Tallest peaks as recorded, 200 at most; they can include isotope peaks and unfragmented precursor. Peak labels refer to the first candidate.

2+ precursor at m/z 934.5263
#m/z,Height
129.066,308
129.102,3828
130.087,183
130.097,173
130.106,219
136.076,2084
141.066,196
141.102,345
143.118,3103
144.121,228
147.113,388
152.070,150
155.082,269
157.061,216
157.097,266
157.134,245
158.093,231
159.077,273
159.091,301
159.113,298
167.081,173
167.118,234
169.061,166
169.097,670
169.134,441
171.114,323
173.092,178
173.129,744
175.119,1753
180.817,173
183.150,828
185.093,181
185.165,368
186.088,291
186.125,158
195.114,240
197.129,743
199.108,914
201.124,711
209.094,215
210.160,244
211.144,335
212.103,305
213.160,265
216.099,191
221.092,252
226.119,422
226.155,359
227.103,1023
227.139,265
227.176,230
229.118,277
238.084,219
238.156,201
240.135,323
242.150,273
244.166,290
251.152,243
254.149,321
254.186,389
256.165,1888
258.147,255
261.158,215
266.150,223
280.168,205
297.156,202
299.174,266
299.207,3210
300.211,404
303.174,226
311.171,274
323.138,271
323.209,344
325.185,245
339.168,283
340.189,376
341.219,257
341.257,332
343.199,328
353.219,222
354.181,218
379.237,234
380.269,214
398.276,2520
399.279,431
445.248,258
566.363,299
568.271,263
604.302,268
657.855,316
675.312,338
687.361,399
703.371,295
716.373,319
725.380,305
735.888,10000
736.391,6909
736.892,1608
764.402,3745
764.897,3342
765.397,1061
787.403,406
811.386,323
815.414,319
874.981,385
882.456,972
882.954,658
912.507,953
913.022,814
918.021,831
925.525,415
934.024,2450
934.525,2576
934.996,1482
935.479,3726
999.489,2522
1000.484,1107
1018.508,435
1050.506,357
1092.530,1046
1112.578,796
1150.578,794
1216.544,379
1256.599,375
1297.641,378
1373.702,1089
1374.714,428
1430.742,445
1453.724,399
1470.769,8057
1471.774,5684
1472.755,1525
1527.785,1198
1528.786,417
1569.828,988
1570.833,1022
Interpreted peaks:
y13^2	735.888
y13	1470.769
y13^2 M+1	736.391
y13 M+1	1471.774
b2	299.207
a1	143.118
parent^2	934.525
b3	398.276
y1	175.119
y13^2 M+2	736.892
y12	1373.702
y9	1092.530
y14 M+1	1570.833
y14	1569.828
int. VP	197.129
int. LD-28	201.124
int. PA	169.097
int. VP-28	169.134
b3 M+1	399.279
y12 M+1	1374.714
parent-18^2	925.525
b2 M+1	300.211
y13-17	1453.724
y12^2	687.361
int. PA-28	141.102
b1	171.114
y6	703.371
int. LD	229.118
int. PP	195.114
int. PP-28	167.118
y1-17	158.093
a1 M+1	144.121
int. PPA	266.150
b3-18	380.269
Candidate: [+57.0215]-LKVPPAINQFTQALDR
Conf.: 40%
Runners-up: none of these (prob. 60%)
Measured neutral mass: 1867.038 Da

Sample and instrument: Origin (species): Mus musculus. Recorded for this sample: strain: RAW264.7; material: macrophage cell line whole-cell lysate; time: 20 minutes; extract: anti-Gpr54 immunoprecipitation, on-bead tryptic digest. Proteins were digested with trypsin. The fragmentation method was HCD, and the measurements were made on Q Exactive.